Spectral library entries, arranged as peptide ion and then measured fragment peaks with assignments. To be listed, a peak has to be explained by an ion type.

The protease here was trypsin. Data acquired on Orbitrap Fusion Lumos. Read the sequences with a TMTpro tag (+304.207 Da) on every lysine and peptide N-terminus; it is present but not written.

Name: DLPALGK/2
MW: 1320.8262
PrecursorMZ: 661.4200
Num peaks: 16
305.214 26 tag ion
420.241 74 b1
451.320 100 y1
505.330 10 a2
508.342 36 y2
533.324 44 b2
621.427 19 y3
630.378 5 b3
673.420 10 a4
692.462 8 y4
701.414 26 b4
786.505 8 a5
789.515 62 y5
814.501 20 b5
871.521 5 b6
902.591 19 y6
Confidence: almost certain, 99%